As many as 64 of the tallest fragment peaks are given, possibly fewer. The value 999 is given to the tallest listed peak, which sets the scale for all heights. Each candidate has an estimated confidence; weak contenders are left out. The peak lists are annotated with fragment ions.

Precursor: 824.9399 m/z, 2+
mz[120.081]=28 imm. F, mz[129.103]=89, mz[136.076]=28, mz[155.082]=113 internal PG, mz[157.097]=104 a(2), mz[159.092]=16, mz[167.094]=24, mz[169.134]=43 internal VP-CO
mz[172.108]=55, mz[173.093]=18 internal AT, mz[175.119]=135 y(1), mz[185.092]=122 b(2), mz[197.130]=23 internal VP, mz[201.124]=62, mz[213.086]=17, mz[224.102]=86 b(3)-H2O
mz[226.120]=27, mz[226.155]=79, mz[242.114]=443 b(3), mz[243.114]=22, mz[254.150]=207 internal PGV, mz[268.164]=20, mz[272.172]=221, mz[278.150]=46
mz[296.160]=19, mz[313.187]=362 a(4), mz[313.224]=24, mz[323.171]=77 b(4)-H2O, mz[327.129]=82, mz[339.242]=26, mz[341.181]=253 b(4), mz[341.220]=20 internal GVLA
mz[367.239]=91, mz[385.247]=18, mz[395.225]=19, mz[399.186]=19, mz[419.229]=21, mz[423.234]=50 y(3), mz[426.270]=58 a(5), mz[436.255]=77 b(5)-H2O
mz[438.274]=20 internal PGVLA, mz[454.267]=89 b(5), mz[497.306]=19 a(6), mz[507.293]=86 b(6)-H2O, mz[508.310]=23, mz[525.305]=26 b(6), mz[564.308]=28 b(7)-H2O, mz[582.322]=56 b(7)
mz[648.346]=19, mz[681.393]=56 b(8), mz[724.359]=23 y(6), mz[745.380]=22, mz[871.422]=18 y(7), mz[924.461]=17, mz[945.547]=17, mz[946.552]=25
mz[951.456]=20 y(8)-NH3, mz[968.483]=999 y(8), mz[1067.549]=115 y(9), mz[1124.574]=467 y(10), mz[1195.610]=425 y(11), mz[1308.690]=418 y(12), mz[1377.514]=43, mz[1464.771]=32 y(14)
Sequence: SPGVLAGVPFATETFR [confident, 99%]
Mods: none | Monoisotopic mass: 1647.8621 Da | Precursor mass error: +1.9 ppm | Share of listed intensity explained: 81% | Cleavages seen: 11 of 15 | Measured neutral mass: 1647.865 Da

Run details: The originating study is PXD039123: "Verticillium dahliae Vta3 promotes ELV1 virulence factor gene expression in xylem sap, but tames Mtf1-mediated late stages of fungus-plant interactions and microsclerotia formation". The analysed material came from Verticillium dahliae JR2. The sample: strain: JR2; material: mycelium; medium: potato dextrose medium; time: 5 days growth; extract: GFP-Trap pull-down eluate. Proteolysis was carried out with trypsin. MS used: Q Exactive HF. Multiply charged fragments may be listed at their singly charged m/z, since the data were charge-deconvoluted.